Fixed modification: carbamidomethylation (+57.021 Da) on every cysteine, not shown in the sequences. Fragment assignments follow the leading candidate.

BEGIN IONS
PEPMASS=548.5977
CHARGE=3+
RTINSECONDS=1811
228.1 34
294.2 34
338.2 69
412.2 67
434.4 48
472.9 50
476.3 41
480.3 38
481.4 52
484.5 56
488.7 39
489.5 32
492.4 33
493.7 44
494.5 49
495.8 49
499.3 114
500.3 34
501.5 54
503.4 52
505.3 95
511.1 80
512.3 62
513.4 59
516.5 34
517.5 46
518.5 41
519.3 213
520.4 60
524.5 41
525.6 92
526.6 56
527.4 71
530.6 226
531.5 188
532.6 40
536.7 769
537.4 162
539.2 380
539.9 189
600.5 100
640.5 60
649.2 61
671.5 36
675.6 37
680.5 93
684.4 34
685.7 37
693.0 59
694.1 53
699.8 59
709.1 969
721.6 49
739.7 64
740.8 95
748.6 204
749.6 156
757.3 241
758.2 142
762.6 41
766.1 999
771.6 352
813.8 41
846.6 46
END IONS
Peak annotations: 525.6 y4, 600.5 y9^2, 640.5 y5, 680.5 y10^2, 709.1 y11^2, 739.7 y6, 740.8 b12-18^2, 757.3 y12-18^2, 766.1 y12^2
Proposed peptide: INGCHYCVDIHKK (near certain)
Modified residues: only the fixed ones
Elemental formula: C70H110N22O20S2
Error: +0.3 ppm
Protein match: Alkylhydroperoxidase AhpD family protein (NWMN_2371, A0A0H3KIR5)
Position in protein: 43-55
Organism: Staphylococcus aureus
Order not shown by the fragments: H5-C7, I10-K13

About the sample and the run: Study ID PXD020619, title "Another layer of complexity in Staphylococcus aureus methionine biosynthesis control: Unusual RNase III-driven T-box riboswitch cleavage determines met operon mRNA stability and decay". The sample was prepared from Staphylococcus aureus subsp. aureus str. Newman. The digestion used trypsin. Fragment ions were generated by CID. Fragment masses are of low resolution, good to about 0.5 m/z.